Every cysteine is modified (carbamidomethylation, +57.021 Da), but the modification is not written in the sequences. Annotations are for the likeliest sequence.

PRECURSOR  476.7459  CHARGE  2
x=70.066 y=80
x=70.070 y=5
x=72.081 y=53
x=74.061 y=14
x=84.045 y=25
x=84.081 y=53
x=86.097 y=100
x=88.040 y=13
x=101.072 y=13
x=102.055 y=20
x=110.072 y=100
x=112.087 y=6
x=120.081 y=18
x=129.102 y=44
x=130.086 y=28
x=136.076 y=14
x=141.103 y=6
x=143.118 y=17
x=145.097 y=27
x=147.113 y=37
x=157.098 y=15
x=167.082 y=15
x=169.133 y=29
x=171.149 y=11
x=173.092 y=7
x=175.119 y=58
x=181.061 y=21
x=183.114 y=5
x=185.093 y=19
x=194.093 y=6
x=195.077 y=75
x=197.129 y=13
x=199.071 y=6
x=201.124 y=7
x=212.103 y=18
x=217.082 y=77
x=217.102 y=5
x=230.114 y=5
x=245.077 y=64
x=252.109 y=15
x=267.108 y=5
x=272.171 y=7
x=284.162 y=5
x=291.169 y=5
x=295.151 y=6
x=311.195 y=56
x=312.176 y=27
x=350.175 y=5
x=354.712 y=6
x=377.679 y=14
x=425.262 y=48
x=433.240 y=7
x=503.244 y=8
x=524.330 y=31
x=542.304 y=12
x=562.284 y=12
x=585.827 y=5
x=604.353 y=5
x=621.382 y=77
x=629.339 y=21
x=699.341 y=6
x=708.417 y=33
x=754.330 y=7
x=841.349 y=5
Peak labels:
m/z 175.119: y1
m/z 312.176: y2
m/z 425.262: y3
m/z 524.330: y4
m/z 621.382: y5
m/z 311.195: y5^2+
m/z 708.417: y6
m/z 354.712: y6^2+
m/z 245.077: b2
m/z 295.151: y2-NH3
m/z 604.353: y5-NH3
m/z 88.040: a1
m/z 217.082: a2
m/z 157.098: int SP-CO
m/z 167.082: int SP-H2O
m/z 169.133: int PV-CO
m/z 185.093: int SP
m/z 197.129: int PV
m/z 284.162: int SPV
m/z 70.066: Imm-P
m/z 72.081: Imm-V
m/z 84.045: Imm-E-H2O
m/z 86.097: Imm-L/I
m/z 102.055: Imm-E
m/z 110.072: Imm-H
m/z 112.087: Imm-R-NH3
Top hit: DESPVIHR 99%
Chemical formula: C40H65N13O14
Theoretical neutral mass: 951.4774 Da
Share of listed intensity explained: 63%
Stretches of unproven order: D1-E2

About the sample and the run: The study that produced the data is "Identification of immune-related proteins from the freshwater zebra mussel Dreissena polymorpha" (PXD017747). Sampled organism(s): Dreissena polymorpha. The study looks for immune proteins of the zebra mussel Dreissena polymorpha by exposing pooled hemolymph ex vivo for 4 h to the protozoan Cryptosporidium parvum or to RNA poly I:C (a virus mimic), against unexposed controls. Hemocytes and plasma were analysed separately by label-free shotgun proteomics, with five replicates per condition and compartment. Proteolysis: trypsin. Spectra from Q Exactive HF.